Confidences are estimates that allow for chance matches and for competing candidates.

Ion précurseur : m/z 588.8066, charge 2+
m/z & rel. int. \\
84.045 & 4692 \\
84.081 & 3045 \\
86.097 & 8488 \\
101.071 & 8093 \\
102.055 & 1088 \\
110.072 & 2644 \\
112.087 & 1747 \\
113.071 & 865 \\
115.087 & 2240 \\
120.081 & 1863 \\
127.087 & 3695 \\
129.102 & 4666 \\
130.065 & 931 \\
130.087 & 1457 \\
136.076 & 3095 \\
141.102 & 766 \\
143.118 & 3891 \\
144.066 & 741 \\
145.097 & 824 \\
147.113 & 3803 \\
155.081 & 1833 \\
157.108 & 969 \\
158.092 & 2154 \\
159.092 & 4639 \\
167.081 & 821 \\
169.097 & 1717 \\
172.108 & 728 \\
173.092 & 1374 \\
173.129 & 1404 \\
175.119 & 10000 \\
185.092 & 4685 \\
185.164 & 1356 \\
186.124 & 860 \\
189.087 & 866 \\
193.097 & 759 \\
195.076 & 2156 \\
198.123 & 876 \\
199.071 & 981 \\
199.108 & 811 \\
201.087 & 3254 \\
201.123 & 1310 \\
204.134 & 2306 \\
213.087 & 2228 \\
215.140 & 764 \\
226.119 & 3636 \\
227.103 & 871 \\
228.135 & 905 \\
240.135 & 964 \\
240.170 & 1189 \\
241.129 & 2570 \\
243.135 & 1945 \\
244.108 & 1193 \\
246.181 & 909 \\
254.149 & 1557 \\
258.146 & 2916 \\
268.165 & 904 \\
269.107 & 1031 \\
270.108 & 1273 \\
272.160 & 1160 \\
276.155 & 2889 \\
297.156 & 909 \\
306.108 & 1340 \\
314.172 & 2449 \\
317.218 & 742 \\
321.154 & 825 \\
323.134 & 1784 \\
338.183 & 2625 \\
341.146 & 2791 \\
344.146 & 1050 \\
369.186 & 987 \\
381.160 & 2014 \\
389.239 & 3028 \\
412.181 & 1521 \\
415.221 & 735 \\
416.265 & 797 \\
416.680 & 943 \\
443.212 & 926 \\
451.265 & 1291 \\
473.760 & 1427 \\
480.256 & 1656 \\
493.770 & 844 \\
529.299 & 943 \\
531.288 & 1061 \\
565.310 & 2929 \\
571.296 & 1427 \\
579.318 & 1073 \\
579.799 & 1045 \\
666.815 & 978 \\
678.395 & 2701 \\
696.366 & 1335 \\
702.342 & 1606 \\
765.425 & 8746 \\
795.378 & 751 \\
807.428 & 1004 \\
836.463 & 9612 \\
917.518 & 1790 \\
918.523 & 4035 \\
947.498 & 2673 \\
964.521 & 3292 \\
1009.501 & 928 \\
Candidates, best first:
- DPQASLNLYR	99%
Modifications: none
Chemical formula: C51H81N15O17
Monoisotopic mass: 1175.5935 Da
Cleavages seen: 9 of 9
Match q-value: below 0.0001
Protein match: Glutamate--tRNA ligase (gltX, A0ABY6IC94)
Location: 263-272
Taxon: Streptomyces peucetius
Precursor neutral mass: 1175.599 Da
Annotation: imm(Q-NH3) = 84.045, imm(L/I) = 86.097, imm(Q) = 101.071, imm(R-NH3) = 112.087, imm(Y) = 136.076, y1-H2O+ = 157.108, y1-NH3+ = 158.092, y1+ = 175.119, a2+ = 185.092, b2-H2O+ = 195.076, b2+ = 213.087, int(ASL-H2O) = 254.149, int(ASL) = 272.160, int(PQA) = 297.156, y2-NH3+ = 321.154, b3-H2O+ = 323.134, y2+ = 338.183, b3+ = 341.146, b4+ = 412.181, y3+ = 451.265, y8-H2O++ = 473.760, y9++ = 531.288, y4+ = 565.310, precursor-H2O++ = 579.799, y5+ = 678.395, y6+ = 765.425, y7+ = 836.463, y8-NH3+ = 947.498, y8+ = 964.521

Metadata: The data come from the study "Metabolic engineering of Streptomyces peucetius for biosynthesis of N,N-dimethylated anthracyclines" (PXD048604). Species of origin: Streptomyces peucetius subsp. caesius. Enzymatic digestion was performed using trypsin. The mass spectrometer used was Q Exactive HF, with HCD as the fragmentation method.